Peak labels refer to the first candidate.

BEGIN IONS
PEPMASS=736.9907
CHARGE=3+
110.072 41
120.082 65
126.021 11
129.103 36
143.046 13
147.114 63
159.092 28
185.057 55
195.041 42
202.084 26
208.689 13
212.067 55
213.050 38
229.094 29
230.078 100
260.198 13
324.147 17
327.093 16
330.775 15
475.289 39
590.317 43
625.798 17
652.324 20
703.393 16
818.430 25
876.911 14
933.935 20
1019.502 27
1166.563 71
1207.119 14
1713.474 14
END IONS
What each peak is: y1 +K (147.114), y2 +L (260.198), y4 +QS (475.289), y5 +D (590.317), y6 +L (703.393), y7 +D (818.430), y9 +SN (1019.502), y10 +F (1166.563), y11^2 +H (652.324), b2 +DN (230.078), y1-H2O (129.103), b2-H2O (212.067), b2-NH3 (213.050), b3-NH3 (327.093), a2 (202.084), int. NN (229.094), int. WH (324.147), Imm-H (110.072), Imm-F (120.082), Imm-W (159.092)
Interpretation: DNNNFDWHFSNDLDQSLK (99%)
Modified residues: none | Formula: C96H133N27O34 | Backbone bonds with an ion: 10 of 17 | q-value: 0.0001 | Protein: Uncharacterized protein YhgE (yhgE, P32399) | Species: Bacillus subtilis | Measured neutral mass: 2207.950 Da

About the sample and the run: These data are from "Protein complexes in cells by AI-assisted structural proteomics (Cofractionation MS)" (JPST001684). Derived from Bacillus subtilis subsp. subtilis str. 168. Recorded for this sample: strain: 168. The peptides come from proteins digested with trypsin. What were the spectra measured on? Q Exactive.